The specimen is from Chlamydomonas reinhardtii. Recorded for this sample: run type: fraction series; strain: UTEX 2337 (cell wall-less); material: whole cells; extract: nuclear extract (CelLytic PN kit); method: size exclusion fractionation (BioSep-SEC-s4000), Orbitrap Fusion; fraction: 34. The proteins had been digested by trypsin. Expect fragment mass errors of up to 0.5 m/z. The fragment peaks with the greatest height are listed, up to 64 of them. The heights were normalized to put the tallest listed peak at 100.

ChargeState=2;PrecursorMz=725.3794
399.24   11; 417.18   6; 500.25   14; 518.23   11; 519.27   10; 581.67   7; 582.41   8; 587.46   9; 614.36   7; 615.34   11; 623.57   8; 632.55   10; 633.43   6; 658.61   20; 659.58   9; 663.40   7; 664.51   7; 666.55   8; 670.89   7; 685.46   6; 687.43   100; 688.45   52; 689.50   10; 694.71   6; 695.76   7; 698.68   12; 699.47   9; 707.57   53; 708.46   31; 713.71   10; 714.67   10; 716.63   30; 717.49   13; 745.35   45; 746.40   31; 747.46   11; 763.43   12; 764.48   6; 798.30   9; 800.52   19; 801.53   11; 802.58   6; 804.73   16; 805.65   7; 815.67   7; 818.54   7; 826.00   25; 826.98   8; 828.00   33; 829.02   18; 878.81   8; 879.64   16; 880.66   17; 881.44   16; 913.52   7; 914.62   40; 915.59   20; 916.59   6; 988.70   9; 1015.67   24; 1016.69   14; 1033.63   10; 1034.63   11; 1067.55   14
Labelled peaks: y_7 at 687.43 | y_8 +L at 800.52 | y_9 +N at 914.62 | y_10 +T at 1015.67 | y_12 2+ +TF at 632.55 | b_7 at 763.43 | b_4-H2O at 417.18 | b_5-H2O at 518.23 | b_7-H2O at 745.35 | b_9-H2O at 913.52 | parent-H2O 2+ at 716.63 | y_7 M+1 at 688.45 | b_7 M+1 at 764.48 | y_8 M+1 at 801.53 | y_9 M+1 at 915.59 | y_10 M+1 at 1016.69
Peptide candidates:
1) EGTFTNLPAGTTIK (prob. 0.99)
PTMs: none; Elemental formula: C64H104N16O22; Calculated mass: 1448.7511 Da; Share of listed intensity explained: 41%; Protein match: Carbonic anhydrase 2 (CAH2, P24258); Location: 228-241; Measured neutral mass: 1448.744 Da; Order taken from the database: E1-G2, T3-F4, P8-K14